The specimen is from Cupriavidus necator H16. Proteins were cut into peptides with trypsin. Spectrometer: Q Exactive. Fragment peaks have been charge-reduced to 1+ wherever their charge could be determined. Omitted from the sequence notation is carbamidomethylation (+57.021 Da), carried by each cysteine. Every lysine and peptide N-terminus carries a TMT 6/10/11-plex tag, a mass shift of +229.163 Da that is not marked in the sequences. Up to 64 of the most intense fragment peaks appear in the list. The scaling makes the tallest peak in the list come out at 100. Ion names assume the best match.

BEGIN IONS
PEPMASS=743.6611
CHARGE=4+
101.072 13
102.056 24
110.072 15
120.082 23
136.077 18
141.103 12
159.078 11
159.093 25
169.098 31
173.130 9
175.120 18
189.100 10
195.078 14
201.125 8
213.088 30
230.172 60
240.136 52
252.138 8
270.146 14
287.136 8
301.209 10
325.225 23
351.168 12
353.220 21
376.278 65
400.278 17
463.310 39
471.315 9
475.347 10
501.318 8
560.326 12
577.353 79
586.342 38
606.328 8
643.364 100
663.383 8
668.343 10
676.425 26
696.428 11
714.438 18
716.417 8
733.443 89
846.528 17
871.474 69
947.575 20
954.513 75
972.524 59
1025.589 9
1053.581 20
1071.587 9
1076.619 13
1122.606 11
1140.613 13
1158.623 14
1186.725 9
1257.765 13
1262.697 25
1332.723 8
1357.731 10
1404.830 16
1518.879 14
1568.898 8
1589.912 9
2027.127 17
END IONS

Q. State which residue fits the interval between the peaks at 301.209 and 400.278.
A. The two peaks differ by 99.069; this matches valine (V), residue mass 99.068.

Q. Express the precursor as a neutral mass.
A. Evaluating 4 × (m/z − 1.00728) gives 2970.615 Da.

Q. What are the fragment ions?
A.
376.278 y1+ +K
463.310 y2+ +S
577.353 y3+ +N
676.425 y4+ +V
733.443 y5+ +G
846.528 y6+ +L
947.575 y7+ +T
1076.619 y8+ +E
1262.697 y9+ +W
301.209 b1+ +A
400.278 b2+ +V
471.315 b3+ +A
586.342 b4+ +D
643.364 b5+ +G
871.474 b7+ +VE
972.524 b8+ +T
1071.587 b9+ +V
1158.623 b10+ +S
1357.731 b12+ +AQ
560.326 y3-NH3+
716.417 y5-NH3+
954.513 b8-H2O+
1053.581 b9-H2O+
1140.613 b10-H2O+
141.103 PA-CO internal
159.078 SA internal
169.098 PA internal
173.130 TV-CO internal
201.125 TV internal
240.136 PAA internal
287.136 SAQ internal
353.220 PAAI internal
668.343 PAAIWE internal
101.072 imm Q
102.056 imm E
159.093 imm W
230.172 intact tag

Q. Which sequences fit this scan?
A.
1. AVADGVETVSAQPAAIWETLGVNSK - 99%